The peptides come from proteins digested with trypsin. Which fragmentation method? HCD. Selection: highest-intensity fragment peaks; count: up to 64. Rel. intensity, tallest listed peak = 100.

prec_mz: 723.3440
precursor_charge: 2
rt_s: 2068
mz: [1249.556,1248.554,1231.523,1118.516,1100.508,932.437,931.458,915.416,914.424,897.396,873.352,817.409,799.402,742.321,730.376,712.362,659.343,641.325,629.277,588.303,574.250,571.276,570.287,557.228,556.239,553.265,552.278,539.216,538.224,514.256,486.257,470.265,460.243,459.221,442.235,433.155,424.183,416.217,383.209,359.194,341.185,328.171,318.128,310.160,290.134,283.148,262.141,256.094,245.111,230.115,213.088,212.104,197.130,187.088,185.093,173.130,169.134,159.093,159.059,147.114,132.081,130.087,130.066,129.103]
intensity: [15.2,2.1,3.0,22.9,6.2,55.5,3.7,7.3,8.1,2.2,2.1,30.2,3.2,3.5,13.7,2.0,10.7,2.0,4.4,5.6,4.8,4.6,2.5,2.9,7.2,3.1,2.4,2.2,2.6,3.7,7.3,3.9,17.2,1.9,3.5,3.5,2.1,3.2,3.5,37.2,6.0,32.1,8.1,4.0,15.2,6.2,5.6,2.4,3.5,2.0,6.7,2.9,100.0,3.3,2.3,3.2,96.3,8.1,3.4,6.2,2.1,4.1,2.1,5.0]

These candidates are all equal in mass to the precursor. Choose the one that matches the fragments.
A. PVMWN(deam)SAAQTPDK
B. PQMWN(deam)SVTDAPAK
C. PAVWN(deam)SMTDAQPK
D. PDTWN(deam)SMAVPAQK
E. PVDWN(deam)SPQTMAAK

Answer: A

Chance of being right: 0.99
Identified fragments:
129.103: y1-H2O
130.087: y1-NH3
147.114: y1
159.093: imm(W)
169.134: a2
185.093: internal PD-CO
197.130: b2
212.104: internal QT-H2O
213.088: internal PD
230.115: internal QT
245.111: y2-NH3
262.141: y2
290.134: internal MW-CO
310.160: b3-H2O
318.128: internal MW
328.171: b3
341.185: y3-H2O
359.194: y3
433.155: internal MWN(deam)
442.235: y4-H2O
460.243: y4
486.257: a4
514.256: b4
570.287: y5-H2O
571.276: y5-NH3
588.303: y5
629.277: b5
641.325: y6-H2O
659.343: y6
712.362: y7-H2O
730.376: y7
799.402: y8-H2O
817.409: y8
914.424: y9-H2O
915.416: y9-NH3
932.437: y9
1100.508: y10-H2O
1118.516: y10
1249.556: y11